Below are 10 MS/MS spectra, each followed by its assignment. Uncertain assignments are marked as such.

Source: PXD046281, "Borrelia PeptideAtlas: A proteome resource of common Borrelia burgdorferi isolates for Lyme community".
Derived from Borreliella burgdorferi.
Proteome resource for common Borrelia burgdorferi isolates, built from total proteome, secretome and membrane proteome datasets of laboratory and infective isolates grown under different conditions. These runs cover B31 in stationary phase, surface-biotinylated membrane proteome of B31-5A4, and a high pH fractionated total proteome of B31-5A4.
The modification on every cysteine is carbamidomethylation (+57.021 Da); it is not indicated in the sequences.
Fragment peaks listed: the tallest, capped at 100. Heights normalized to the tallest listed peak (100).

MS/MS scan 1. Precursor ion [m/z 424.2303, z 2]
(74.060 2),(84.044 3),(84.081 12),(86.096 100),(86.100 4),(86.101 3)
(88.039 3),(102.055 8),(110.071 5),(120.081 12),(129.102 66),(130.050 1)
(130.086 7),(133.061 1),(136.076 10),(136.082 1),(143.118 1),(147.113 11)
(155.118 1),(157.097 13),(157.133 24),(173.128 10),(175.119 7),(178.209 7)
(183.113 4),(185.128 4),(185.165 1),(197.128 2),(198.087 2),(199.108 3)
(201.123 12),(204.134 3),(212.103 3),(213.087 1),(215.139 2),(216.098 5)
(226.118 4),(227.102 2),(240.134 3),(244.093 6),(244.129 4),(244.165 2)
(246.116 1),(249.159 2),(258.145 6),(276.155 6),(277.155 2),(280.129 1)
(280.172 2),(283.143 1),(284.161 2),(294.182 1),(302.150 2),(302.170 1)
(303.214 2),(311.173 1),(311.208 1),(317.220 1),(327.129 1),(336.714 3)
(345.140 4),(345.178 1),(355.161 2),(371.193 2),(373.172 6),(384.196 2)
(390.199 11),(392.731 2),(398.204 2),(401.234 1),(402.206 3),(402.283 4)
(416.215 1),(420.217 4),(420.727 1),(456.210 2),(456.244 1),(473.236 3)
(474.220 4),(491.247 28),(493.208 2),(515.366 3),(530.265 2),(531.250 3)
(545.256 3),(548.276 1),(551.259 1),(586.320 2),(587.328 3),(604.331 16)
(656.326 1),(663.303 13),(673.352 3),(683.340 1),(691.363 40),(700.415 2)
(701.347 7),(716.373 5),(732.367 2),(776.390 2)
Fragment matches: y1 (147.113); y2 (276.155); y3 (390.199); y4 (491.247); y5 (604.331); y6 (691.363); y1-H2O (129.102); y1-NH3 (130.086); y2-H2O (258.145); y3-NH3 (373.172); y4-H2O (473.236); y4-NH3 (474.220); y5-H2O (586.320); y6-H2O (673.352); a2 (215.139); int. SL-CO (173.128); int. SL-H2O (183.113); int. TN-H2O (198.087); int. SL (201.123); int. TN (216.098); int. NE (244.093); int. SLT-H2O (284.161); int. SLT (302.170); int. TNE-H2O (327.129); int. TNE (345.140); int. SLTN (416.215); Imm-T (74.060); Imm-E-H2O (84.044); Imm-K-NH3 (84.081); Imm-L/I (86.096); Imm-E (102.055); y2 isotope (277.155); y5-H2O isotope (587.328)
Possible identities:
1) [Acetyl]-LSLTNEK picked at isotope +1 (90%)
Bond coverage: 6 of 6

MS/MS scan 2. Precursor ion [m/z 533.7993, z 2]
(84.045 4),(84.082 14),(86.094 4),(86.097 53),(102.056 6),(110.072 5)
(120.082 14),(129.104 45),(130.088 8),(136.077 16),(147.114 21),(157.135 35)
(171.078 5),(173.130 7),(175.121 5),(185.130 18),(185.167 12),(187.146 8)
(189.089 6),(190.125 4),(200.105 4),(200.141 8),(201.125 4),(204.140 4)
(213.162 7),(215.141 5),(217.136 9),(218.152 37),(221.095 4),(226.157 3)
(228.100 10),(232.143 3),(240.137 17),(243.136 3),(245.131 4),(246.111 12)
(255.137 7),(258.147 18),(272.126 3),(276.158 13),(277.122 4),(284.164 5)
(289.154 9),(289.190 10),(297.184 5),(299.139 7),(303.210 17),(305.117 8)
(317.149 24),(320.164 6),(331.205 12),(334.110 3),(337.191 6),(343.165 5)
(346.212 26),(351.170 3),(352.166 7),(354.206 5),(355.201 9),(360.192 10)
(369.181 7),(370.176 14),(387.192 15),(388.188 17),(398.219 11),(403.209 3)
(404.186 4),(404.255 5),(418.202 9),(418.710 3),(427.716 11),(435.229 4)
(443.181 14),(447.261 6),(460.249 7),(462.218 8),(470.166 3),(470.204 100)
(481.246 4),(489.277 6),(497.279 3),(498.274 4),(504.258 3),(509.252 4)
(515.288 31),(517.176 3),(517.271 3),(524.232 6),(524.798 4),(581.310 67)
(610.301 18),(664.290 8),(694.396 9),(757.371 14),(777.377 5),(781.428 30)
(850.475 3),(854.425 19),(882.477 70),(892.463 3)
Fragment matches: no assignments
Possible identities: no confident match

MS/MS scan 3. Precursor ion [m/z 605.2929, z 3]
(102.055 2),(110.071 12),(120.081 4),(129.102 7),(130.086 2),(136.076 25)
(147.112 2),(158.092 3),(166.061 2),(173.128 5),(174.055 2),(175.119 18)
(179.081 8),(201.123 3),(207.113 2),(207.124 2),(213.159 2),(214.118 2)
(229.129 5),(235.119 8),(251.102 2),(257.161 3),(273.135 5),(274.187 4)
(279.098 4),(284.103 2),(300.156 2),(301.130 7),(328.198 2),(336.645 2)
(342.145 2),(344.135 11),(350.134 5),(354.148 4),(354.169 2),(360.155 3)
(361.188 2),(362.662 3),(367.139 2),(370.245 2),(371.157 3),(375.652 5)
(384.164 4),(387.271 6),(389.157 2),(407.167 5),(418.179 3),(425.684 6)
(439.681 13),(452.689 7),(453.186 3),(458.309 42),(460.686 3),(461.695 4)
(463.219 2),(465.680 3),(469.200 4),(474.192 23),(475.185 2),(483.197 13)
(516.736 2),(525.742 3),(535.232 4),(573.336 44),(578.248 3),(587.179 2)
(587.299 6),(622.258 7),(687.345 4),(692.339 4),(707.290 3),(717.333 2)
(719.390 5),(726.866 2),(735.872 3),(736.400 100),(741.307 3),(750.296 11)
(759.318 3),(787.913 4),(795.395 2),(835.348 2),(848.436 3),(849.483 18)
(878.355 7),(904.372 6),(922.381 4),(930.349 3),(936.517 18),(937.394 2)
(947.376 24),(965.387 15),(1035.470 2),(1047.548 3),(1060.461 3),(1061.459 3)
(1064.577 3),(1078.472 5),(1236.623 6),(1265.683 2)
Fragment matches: y1 (175.119); y2 (274.187); y3 (387.271); y4 (458.309); y5 (573.336); y6 (736.400); y7 (849.483); y8 (936.517); y9 (1064.577); y11 (1236.623); y12^2+ (687.345); y13^2+ (735.872); y1-NH3 (158.092); y2-NH3 (257.161); y3-NH3 (370.245); y9-NH3 (1047.548); y13-H2O^2+ (726.866); y14-H2O^2+ (795.395); int. SI-CO (173.128); int. SI (201.123); int. HP-CO (207.124); int. LV (213.159); int. HP (235.119); int. YD-CO (251.102); int. YD (279.098); int. DAL (300.156); int. YDA (350.134); int. PHGD (407.167); int. IYDA (463.219); int. PHGDQ (535.232); int. PHGDQS (622.258); Imm-H (110.071); Imm-Y (136.076)
Possible identities:
1) [Acetyl]-YHPHGDQSIYDALVR picked at isotope +1 (85%)
2) [Acetyl]-YHPHGDQ[Deamidated]SIYDALVR (15%)
Bond coverage: 12 of 14

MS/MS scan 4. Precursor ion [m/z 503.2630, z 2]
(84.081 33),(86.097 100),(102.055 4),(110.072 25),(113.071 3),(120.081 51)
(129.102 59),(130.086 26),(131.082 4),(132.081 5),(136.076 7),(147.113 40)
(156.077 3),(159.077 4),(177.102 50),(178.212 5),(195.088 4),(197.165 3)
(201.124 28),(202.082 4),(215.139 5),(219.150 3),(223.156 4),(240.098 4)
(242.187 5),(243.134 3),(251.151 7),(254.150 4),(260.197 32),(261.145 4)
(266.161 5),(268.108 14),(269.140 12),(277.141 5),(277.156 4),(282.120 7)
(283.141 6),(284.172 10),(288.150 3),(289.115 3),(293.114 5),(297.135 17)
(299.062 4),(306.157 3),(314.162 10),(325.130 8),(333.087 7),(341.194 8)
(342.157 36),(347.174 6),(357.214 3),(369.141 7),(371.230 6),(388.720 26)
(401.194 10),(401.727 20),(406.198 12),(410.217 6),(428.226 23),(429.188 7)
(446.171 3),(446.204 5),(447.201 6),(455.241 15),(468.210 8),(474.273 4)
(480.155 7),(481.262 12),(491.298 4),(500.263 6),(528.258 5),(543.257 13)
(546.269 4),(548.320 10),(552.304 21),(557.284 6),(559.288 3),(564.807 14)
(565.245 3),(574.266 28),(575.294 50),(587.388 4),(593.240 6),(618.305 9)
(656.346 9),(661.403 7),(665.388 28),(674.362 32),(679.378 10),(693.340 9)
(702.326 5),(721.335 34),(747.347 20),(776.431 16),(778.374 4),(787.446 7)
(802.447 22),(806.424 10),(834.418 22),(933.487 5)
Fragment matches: y1 (147.113); y2 (284.172); b2 (242.187); b5^2+ (288.150); y1-H2O (129.102); y1-NH3 (130.086); y2-H2O (266.161); y4-NH3 (543.257); Imm-K-NH3 (84.081); Imm-L/I (86.097); Imm-E (102.055); Imm-H (110.072); Imm-F (120.081)
Possible identities:
1) KIM[Oxidation]GEFHK (99%)
Bond coverage: 4 of 7

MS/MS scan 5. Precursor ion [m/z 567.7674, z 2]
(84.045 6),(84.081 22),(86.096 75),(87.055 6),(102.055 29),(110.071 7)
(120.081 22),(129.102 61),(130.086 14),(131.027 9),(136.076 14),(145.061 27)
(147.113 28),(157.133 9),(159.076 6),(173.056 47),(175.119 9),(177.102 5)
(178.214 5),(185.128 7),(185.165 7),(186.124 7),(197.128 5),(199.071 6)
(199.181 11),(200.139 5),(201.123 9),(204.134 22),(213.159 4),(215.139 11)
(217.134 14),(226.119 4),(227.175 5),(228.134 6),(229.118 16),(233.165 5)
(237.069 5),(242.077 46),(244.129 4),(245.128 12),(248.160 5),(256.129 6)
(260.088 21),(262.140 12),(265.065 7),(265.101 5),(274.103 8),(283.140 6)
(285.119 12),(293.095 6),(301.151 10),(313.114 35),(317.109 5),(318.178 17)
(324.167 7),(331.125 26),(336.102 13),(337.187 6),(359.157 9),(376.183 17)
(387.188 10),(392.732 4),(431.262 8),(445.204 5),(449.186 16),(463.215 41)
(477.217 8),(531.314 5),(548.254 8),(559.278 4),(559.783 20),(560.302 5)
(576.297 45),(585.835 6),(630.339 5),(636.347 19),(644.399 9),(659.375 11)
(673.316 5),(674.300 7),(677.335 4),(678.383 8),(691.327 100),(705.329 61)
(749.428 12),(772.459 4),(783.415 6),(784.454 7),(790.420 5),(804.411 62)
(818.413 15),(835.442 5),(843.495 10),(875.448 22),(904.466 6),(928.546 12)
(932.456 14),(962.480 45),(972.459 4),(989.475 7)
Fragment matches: y1 (147.113); y2 (262.140); y3 (376.183); y4 (463.215); y5 (576.297); y6 (691.327); y7 (804.411); y8 (875.448); y9 (962.480); y1-H2O (129.102); y1-NH3 (130.086); y2-H2O (244.129); y3-NH3 (359.157); y4-H2O (445.204); y5-NH3 (559.278); y6-H2O (673.316); y6-NH3 (674.300); int. SND (317.109); int. SAID (387.188); Imm-E-H2O (84.045); Imm-K-NH3 (84.081); Imm-L/I (86.096); Imm-N (87.055); Imm-E (102.055)
Possible identities:
1) [Acetyl]-ESAIDLSNDK picked at isotope +1 (90%)
Bond coverage: 9 of 9

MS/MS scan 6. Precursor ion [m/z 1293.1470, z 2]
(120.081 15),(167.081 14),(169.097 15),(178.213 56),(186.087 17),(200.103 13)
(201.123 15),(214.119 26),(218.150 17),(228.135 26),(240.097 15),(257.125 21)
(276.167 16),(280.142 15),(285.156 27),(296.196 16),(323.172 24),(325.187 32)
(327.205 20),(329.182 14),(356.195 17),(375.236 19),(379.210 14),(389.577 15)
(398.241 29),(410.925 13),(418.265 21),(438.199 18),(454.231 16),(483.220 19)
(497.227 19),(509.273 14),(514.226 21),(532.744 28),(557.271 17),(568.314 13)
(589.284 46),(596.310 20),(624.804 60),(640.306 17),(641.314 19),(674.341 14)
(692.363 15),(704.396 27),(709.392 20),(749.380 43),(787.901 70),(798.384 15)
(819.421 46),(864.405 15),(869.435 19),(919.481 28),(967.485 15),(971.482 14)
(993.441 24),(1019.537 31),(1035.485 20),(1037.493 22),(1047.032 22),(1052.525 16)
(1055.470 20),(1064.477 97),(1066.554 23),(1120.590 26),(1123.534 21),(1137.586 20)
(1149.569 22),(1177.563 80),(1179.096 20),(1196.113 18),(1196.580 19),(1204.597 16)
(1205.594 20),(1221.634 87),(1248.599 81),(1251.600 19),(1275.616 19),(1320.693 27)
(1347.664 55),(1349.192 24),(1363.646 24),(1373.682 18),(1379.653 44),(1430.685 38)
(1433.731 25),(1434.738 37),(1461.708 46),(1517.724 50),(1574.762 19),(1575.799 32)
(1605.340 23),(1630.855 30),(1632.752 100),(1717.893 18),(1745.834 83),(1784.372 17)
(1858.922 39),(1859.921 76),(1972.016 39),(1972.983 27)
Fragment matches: y2 (276.167); y3 (375.236); y6 (692.363); y7 (749.380); y9 (919.481); y10 (1066.554); y13 (1373.682); y14 (1430.685); y15 (1517.724); y16 (1632.752); y17 (1745.834); y18 (1858.922); y19 (1972.016); b2 (228.135); b3 (329.182); y6-H2O (674.341); b5-H2O (483.220); b6-H2O (596.310); b7-H2O (709.392); Imm-F (120.081); y18 isotope (1859.921)
Possible identities:
1) INTN[Deamidated]GLLLIDSGGSYFGLGTTDVTR (90%)
Bond coverage: 15 of 24

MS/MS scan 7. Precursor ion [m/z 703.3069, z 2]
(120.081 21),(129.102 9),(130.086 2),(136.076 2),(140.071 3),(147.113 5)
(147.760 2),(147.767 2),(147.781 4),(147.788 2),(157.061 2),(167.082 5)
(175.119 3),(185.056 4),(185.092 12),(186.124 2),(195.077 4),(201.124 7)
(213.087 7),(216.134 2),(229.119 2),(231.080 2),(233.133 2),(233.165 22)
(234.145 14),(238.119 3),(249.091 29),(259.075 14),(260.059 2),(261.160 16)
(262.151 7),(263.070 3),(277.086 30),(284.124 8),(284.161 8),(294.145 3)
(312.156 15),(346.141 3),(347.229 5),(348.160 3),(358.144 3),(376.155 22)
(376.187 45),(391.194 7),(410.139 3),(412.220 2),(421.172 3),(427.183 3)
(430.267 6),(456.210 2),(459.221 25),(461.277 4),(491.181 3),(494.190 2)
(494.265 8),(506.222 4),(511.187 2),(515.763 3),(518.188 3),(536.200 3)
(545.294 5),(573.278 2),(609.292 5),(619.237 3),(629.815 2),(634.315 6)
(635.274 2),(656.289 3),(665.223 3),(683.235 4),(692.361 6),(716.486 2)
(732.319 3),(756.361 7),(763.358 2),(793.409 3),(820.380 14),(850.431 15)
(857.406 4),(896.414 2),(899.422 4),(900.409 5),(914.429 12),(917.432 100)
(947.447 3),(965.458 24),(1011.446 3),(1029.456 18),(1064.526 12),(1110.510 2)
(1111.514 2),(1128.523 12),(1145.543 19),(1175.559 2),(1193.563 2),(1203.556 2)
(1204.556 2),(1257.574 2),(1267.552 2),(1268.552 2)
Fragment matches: y1 (147.113); y2 (234.145); y3 (347.229); y4 (494.265); y5 (609.292); y6 (756.361); y7 (857.406); y8 (914.429); y9 (1029.456); y10 (1128.523); y11 (1257.574); b2 (277.086); b3 (376.155); b4 (491.181); y1-H2O (129.102); y1-NH3 (130.086); y2-H2O (216.134); y4-CH4SO (430.267); y5-CH4SO (545.294); y6-CH4SO (692.361); y7-CH4SO (793.409); y8-CH4SO (850.431); y8-H2O (896.414); y9-CH4SO (965.458); y9-H2O (1011.446); y9-H2O^2+ (506.222); y10-CH4SO (1064.526); y10-H2O (1110.510); y11-CH4SO (1193.563); b2-CH4SO (213.087); b2-H2O (259.075); b3-CH4SO (312.156); b3-H2O (358.144); b4-CH4SO (427.183); b7-CH4SO (732.319); a2 (249.091); a3 (348.160); int. FDM[Oxidation] (410.139); int. DGTF (421.172); int. TFDM[Oxidation] (511.187); Imm-F (120.081); y10-H2O isotope (1111.514)
Possible identities:
1) M[Oxidation]EVDGTFDM[Oxidation]ISK picked at isotope +1 (99%)
Bond coverage: 11 of 11

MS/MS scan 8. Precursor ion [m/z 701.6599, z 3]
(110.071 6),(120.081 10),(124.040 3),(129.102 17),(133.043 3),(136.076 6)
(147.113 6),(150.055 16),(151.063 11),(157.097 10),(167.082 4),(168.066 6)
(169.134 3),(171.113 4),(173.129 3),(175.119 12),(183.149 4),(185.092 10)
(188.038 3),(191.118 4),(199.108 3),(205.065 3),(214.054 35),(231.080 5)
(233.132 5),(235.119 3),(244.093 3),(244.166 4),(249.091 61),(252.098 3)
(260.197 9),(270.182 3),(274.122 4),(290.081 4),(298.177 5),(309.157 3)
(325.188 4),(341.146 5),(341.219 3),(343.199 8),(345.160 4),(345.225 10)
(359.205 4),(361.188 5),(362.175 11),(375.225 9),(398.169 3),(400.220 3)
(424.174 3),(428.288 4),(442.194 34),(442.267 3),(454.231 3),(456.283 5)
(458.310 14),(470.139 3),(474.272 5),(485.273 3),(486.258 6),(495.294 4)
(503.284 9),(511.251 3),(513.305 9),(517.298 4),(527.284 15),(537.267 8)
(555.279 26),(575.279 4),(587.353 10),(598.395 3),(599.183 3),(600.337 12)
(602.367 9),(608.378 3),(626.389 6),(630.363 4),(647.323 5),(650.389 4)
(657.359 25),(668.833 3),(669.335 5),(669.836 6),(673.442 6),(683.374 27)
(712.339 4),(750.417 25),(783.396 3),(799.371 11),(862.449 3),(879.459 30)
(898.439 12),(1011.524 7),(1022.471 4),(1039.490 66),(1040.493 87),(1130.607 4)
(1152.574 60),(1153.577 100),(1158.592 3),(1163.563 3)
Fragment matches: no assignments
Possible identities: unidentified

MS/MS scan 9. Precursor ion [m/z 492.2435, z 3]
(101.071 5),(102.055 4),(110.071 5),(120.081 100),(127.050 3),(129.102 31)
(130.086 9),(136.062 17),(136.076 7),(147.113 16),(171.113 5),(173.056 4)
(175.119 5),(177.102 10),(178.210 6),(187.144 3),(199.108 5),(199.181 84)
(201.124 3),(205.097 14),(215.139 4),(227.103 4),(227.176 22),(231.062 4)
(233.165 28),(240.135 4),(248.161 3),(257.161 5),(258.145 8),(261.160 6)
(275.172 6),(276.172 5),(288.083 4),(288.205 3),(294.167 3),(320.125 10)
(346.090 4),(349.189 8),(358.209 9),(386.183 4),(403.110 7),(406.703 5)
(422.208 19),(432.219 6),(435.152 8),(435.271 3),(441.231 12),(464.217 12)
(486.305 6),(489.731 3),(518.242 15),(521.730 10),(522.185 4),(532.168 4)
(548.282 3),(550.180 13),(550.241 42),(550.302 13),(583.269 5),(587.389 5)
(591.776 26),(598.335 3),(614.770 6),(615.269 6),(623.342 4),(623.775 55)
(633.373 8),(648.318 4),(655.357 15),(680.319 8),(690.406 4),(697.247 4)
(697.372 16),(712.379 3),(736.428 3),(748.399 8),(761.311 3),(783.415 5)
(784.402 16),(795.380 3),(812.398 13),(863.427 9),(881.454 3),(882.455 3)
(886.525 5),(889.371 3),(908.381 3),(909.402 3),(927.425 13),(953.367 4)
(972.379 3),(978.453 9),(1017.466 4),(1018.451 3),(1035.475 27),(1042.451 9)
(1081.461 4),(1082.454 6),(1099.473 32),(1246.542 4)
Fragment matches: y1 (147.113); y2 (275.172); y3 (422.208); y4 (550.302); y5 (697.372); y5^2+ (349.189); y6 (812.398); y6^2+ (406.703); y7 (927.425); y7^2+ (464.217); y8 (1042.451); y8^2+ (521.730); y9 (1099.473); y9^2+ (550.241); y10 (1246.542); y10^2+ (623.775); y11^2+ (680.319); b2 (227.176); y1-H2O (129.102); y1-NH3 (130.086); y2-H2O (257.161); y2-NH3 (258.145); y3-CH4SO (358.209); y4-CH4SO (486.305); y5-CH4SO (633.373); y6-CH4SO (748.399); y7-CH4SO (863.427); y7-CH4SO^2+ (432.219); y8-CH4SO (978.453); y8-CH4SO^2+ (489.731); y9-CH4SO (1035.475); y9-H2O (1081.461); y9-NH3 (1082.454); y9-CH4SO^2+ (518.242); y10-CH4SO^2+ (591.776); y10-H2O^2+ (614.770); y11-CH4SO^2+ (648.318); a2 (199.181); int. GD (173.056); int. FG-CO (177.102); int. FG (205.097); int. DD (231.062); int. LF-CO (233.165); int. LF (261.160); int. FK (276.172); int. GDD (288.083); int. FGD (320.125); int. DDD (346.090); int. GDDD (403.110); int. FGDD (435.152); Imm-Q (101.071); Imm-F (120.081); y10-H2O^2+ isotope (615.269)
Possible identities:
1) ILFGDDDFKM[Oxidation]QK picked at isotope +2 (99%)
Bond coverage: 11 of 11

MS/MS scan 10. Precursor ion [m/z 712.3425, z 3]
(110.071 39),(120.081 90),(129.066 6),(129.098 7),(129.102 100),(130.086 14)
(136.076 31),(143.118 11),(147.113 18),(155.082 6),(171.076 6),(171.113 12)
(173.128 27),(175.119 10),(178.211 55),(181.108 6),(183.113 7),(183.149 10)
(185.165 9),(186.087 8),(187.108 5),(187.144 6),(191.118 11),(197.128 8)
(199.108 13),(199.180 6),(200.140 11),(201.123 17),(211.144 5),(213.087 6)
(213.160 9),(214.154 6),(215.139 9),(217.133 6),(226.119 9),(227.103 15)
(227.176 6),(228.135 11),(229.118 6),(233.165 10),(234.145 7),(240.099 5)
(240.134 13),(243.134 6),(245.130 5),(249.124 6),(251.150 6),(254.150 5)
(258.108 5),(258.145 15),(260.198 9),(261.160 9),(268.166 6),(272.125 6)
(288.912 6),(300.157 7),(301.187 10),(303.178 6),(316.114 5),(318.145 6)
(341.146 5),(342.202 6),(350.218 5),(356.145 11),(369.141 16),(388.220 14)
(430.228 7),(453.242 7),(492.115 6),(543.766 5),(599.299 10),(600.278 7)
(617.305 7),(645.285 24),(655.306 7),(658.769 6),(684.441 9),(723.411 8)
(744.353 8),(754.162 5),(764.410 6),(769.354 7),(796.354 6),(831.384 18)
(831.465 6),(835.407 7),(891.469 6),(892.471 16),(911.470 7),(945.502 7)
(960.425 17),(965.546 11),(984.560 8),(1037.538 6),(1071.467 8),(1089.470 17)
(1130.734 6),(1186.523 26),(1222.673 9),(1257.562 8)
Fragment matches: y1 (175.119); y4 (645.285); y5 (744.353); y6 (831.384); y7 (960.425); y8 (1089.470); y9 (1186.523); y10 (1257.562); b5 (617.305); y8-H2O (1071.467); b5-H2O (599.299); b5-NH3 (600.278); a2 (214.154); int. PEE (356.145); Imm-F (120.081); Imm-Y (136.076)
Possible identities:
1) QIFNNIFAPEESVYFCR picked at isotope +1 (99%)
Bond coverage: 9 of 16